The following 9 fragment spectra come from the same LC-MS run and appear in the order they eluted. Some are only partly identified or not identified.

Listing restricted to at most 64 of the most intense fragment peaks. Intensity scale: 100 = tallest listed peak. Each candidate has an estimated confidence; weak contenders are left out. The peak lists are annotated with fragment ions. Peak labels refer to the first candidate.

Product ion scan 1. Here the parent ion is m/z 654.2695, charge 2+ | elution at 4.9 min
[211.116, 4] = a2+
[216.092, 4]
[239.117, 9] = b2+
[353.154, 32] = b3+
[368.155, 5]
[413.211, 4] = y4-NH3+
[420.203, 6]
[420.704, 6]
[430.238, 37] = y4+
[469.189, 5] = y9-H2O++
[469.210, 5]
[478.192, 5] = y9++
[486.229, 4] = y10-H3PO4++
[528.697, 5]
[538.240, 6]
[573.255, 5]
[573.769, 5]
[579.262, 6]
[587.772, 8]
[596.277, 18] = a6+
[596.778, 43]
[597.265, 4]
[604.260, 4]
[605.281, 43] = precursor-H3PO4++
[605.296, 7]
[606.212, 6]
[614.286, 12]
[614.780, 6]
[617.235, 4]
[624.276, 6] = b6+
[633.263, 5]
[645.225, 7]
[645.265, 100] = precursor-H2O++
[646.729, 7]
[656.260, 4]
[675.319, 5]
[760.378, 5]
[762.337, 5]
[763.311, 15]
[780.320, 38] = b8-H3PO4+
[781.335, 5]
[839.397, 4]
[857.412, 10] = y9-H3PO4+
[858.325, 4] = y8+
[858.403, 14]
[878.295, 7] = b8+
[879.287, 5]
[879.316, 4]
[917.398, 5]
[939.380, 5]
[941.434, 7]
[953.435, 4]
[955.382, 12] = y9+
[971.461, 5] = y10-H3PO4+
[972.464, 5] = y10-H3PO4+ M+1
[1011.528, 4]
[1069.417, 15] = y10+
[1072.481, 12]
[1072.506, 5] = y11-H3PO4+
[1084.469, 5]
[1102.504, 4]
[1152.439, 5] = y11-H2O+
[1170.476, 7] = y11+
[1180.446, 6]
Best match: HTNPSSSS(ph)PGTR
Certainty: 85%
Close rivals: HTNPSSS(ph)SPGTR [10%]

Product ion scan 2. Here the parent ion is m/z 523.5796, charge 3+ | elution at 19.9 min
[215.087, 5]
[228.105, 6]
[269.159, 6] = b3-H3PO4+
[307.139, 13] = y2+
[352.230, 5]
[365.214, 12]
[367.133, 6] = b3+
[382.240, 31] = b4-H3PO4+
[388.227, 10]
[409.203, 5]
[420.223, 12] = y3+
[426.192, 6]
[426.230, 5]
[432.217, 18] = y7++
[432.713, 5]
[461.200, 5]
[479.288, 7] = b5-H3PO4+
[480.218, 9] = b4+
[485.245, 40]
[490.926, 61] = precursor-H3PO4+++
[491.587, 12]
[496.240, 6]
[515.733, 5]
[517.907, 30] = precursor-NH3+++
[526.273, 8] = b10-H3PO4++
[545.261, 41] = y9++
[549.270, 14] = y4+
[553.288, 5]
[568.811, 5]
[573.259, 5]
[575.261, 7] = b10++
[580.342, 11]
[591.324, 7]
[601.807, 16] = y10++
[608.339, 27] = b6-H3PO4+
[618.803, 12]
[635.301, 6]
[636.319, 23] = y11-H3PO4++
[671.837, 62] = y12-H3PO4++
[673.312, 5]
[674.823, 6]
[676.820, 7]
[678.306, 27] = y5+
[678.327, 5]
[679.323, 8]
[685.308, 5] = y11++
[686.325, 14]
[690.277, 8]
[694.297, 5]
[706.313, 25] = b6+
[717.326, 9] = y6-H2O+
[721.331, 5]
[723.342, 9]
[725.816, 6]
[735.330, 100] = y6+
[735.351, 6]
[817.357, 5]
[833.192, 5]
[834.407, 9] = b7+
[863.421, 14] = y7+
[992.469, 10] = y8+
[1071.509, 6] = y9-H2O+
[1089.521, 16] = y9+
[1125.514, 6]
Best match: KAS(ph)LPEKGEEIC(cam)K
Certainty: 99%

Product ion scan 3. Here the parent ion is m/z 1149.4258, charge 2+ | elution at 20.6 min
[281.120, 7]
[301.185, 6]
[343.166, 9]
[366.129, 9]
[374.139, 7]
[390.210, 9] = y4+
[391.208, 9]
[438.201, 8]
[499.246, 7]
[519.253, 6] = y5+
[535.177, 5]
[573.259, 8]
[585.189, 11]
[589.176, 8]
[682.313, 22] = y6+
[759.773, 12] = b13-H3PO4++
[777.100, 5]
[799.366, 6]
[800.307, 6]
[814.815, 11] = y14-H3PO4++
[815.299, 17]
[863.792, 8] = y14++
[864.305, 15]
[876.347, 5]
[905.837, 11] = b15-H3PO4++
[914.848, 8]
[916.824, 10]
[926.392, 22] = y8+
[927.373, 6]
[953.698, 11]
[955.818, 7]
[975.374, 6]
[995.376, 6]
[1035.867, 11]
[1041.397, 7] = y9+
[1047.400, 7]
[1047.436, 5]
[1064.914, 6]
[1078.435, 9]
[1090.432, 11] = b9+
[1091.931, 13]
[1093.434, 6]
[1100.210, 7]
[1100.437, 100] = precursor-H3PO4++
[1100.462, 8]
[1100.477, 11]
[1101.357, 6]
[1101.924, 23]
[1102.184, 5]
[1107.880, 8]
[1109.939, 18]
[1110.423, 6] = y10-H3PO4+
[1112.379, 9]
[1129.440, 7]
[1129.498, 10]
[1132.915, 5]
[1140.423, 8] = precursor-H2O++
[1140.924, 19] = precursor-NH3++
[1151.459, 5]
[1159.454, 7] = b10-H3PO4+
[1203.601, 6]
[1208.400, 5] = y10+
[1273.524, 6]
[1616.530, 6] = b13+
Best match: VEEVDRSC(cam)DS(ph)DEDYEASGR
Certainty: 90%

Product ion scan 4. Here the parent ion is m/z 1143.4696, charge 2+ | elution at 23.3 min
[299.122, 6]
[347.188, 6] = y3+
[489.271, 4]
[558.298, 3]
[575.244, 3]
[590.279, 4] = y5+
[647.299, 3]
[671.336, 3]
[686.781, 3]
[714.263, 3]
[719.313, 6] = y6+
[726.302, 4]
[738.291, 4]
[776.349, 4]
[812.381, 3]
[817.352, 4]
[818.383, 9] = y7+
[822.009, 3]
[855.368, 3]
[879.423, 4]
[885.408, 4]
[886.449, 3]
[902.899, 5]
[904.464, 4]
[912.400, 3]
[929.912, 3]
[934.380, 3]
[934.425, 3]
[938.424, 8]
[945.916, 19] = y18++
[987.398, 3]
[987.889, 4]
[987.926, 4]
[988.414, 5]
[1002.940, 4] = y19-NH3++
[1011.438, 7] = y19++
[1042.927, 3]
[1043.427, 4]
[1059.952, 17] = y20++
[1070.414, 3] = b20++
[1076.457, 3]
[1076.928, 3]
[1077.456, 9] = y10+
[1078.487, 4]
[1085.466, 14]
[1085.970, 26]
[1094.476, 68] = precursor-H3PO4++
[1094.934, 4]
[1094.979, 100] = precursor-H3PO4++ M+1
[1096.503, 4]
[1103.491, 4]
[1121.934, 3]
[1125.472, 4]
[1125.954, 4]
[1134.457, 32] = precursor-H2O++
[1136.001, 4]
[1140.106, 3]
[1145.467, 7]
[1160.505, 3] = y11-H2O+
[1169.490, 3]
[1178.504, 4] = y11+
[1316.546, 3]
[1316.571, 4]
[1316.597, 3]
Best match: S(ph)PMSTNSSVHTGSDVEQDAEK
Certainty: 99%

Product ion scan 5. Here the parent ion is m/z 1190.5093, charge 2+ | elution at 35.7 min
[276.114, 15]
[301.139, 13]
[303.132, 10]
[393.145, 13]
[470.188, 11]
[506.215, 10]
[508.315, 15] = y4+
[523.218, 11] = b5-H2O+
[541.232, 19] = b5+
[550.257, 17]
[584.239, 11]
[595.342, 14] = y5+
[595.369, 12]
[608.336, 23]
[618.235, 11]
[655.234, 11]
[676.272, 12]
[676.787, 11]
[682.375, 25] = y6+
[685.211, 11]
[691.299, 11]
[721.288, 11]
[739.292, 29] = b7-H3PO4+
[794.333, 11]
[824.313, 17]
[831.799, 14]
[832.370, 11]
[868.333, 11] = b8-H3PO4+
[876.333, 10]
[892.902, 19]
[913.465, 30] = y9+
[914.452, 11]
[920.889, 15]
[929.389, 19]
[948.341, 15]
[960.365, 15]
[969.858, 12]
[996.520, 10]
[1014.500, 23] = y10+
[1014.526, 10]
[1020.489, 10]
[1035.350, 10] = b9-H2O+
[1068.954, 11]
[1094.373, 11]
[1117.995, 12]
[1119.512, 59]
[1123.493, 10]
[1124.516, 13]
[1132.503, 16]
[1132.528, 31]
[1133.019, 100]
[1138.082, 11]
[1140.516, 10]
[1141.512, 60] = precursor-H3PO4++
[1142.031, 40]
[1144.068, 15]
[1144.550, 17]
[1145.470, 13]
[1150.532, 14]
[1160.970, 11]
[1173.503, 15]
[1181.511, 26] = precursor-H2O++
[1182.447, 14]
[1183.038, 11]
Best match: HSSQTS(ph)EESAIETGSSSSTFIK
Certainty: 45%
Close rivals: HSSQTSEES(ph)AIETGSSSSTFIK [25%]; HS(ph)SQTSEESAIETGSSSSTFIK [10%]; HSS(ph)QTSEESAIETGSSSSTFIK [5%]

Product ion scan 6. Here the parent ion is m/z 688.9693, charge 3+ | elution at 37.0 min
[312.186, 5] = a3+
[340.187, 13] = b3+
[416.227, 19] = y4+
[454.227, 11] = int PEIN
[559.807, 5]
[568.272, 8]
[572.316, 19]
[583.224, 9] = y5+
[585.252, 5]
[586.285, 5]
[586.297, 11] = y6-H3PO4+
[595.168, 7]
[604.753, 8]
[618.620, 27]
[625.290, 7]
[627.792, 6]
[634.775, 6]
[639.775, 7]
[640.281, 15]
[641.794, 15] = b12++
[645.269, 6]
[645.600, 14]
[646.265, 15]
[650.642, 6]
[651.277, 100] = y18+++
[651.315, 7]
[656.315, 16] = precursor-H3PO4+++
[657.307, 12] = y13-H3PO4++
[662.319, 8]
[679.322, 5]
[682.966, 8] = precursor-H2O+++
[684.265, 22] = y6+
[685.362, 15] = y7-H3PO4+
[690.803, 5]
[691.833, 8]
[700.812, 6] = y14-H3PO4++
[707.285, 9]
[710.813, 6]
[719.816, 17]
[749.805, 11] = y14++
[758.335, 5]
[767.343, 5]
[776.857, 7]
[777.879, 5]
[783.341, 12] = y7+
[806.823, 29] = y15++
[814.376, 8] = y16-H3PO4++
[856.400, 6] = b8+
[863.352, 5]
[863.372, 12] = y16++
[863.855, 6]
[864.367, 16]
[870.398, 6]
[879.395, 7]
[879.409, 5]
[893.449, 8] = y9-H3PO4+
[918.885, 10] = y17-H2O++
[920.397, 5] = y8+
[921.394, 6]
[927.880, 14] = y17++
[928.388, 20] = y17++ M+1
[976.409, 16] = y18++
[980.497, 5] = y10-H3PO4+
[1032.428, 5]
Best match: IPEINSSDMSAHVTS(ph)PSGR
Certainty: 95%

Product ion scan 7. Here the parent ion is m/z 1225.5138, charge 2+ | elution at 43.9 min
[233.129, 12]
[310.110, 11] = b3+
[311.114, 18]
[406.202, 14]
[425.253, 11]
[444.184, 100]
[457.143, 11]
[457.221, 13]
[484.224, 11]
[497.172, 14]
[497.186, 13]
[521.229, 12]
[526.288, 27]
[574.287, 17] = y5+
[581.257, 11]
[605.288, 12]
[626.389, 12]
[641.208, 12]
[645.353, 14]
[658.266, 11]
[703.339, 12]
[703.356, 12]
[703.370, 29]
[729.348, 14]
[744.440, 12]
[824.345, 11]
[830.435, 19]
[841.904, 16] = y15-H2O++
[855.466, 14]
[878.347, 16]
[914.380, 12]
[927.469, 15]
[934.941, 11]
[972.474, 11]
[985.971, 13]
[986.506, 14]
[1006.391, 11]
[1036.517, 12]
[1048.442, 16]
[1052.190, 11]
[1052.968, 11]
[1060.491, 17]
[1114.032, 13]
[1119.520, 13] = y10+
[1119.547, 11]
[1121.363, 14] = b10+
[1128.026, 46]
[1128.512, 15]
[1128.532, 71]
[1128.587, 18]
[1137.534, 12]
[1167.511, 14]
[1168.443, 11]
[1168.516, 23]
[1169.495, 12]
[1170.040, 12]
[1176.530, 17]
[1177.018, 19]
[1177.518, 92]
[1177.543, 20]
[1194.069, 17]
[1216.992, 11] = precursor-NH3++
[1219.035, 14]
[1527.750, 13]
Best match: GHDEGSS(ph)LEEPLIESSEVADNR
Certainty: 30%
Close rivals: GHDEGS(ph)SLEEPLIESSEVADNR [30%]

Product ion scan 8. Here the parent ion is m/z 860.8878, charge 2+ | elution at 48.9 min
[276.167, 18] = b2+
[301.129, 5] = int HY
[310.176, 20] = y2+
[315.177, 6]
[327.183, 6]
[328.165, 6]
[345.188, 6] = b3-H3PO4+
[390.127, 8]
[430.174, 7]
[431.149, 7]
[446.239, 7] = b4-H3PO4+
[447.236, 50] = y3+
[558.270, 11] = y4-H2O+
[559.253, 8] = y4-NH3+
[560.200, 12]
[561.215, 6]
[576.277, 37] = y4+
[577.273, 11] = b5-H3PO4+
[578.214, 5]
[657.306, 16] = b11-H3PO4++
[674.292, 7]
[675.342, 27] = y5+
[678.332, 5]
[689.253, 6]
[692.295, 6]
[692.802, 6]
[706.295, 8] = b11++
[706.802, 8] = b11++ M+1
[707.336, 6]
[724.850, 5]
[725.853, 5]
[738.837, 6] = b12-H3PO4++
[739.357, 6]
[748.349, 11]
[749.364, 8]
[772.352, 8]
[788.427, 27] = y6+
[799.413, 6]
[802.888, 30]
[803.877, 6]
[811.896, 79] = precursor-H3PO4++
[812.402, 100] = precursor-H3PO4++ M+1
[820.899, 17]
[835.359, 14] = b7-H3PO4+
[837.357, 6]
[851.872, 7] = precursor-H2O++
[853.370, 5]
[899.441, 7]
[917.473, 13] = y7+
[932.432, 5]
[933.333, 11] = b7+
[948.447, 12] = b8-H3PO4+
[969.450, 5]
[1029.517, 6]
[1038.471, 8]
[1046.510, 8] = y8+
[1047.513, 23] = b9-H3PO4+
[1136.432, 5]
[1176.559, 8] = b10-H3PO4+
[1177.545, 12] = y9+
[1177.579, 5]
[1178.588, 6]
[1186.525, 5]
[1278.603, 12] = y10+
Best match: KFS(ph)TMEELVEHYK
Certainty: 98%

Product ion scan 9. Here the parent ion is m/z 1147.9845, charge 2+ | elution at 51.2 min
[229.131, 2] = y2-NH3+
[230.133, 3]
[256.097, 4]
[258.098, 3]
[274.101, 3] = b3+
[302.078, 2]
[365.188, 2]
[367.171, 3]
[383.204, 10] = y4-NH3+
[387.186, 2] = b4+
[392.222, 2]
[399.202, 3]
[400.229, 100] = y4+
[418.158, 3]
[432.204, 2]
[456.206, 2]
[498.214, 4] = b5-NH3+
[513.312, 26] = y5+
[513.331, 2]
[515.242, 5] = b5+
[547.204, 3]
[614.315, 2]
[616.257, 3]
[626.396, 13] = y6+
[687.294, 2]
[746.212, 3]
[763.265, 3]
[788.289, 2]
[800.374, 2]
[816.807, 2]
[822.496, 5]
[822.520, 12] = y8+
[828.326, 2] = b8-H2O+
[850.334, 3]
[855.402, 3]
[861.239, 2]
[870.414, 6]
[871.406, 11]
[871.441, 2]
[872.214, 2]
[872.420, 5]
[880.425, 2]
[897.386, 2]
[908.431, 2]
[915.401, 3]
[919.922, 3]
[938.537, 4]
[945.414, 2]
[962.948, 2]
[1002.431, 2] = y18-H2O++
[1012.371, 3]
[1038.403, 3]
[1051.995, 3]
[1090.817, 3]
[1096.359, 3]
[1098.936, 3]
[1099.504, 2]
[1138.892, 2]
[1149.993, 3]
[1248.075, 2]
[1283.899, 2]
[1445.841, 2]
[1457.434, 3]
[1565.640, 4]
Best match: DSALQDTDDS(ph)DDDPVLIPGAR
Certainty: 60%
Close rivals: DSALQDT(ph)DDSDDDPVLIPGAR [25%]

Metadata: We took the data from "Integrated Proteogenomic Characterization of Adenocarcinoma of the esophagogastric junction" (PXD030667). Sample species: Homo sapiens. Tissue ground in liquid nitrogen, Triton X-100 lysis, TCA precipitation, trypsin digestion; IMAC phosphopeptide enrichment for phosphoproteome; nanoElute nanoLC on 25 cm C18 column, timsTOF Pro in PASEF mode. Protease used: trypsin.